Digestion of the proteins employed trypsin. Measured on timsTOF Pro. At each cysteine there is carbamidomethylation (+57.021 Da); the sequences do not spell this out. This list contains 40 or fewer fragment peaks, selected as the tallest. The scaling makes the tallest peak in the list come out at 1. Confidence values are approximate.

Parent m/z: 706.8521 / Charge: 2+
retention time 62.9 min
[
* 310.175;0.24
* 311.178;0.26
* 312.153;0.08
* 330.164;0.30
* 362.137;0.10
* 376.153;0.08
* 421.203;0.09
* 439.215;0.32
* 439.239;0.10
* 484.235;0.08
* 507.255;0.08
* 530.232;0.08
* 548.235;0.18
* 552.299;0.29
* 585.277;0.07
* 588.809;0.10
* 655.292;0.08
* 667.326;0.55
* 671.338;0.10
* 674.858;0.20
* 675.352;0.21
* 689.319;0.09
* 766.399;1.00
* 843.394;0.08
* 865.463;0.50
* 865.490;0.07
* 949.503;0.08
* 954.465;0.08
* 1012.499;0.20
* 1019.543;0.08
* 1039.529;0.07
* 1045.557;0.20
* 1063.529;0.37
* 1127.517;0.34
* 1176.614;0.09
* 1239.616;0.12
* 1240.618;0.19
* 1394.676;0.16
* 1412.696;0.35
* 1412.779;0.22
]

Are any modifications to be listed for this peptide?
Yes. Reportable: oxidation on M5.

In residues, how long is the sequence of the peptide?
It has 12 residues.

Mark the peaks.
310.175	y2
439.215	y3
552.299	y4
667.326	y5
766.399	y6
865.463	y7
1012.499	y8
1127.517	y9
1240.618	y10
671.338	y11(2+)
548.235	b5
421.203	y3-18
1063.529	y9-64
1176.614	y10-64
484.235	b5-64
530.232	b5-18
843.394	b8-18
1039.529	b10-64
1412.696	prec
312.153	int(TLD-18)
330.164	int(TLD)
362.137	int(DM[+15.9949]V)
376.153	int(LDM[+15.9949])

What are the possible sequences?
ATLDM[+15.9949]VVDIEYK
Match probability: 99%
Lower-ranked matches: nothing close

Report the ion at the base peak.
m/z 766.399, ion y6, the last 6 residues (VDIEYK), charge 1+.

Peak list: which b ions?
b5.